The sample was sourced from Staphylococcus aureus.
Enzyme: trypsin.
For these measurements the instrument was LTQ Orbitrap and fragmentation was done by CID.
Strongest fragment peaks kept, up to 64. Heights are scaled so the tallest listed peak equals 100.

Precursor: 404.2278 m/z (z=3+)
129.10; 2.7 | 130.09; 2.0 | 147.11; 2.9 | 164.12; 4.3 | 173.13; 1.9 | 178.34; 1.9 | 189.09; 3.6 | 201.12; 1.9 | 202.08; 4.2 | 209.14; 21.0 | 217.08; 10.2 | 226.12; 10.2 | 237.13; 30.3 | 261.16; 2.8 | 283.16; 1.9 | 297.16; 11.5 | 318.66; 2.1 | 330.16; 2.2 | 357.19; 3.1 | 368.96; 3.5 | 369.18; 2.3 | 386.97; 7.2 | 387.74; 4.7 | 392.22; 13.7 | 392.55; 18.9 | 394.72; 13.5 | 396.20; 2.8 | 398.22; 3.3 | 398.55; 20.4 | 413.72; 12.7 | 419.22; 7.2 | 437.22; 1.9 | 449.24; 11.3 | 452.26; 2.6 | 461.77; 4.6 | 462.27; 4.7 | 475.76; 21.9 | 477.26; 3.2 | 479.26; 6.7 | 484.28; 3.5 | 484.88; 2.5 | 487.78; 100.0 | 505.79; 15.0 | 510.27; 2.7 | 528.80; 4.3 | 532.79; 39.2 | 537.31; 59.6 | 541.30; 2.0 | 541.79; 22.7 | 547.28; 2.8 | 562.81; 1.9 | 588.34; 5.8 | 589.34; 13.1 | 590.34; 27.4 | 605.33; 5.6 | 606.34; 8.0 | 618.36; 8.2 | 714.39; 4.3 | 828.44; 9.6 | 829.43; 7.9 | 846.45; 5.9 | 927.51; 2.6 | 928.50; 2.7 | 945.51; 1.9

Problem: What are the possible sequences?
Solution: HVAERPFLNK (high)

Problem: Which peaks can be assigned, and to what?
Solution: 129.10 (y1-H2O); 130.09 (y1-NH3); 147.11 (y1); 209.14 (a2); 237.13 (b2); 261.16 (y2); 297.16 (b5^2); 357.19 (internal-AER); 387.74 (y6^2); 398.22 (parent-H2O^3); 398.55 (parent-NH3^3); 419.22 (b7^2); 437.22 (b4); 452.26 (y7^2); 475.76 (b8^2); 479.26 (y8-NH3^2); 487.78 (y8^2); 528.80 (y9-NH3^2); 532.79 (b9^2); 537.31 (y9^2); 618.36 (y5)

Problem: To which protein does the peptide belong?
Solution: Pyruvate oxidase (EQ90_03115, A0A2C9TPE6), residues 328 to 337; it is shared, with other genes numbering 7.

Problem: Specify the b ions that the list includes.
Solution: b2, b4, b5, b7, b8 and b9.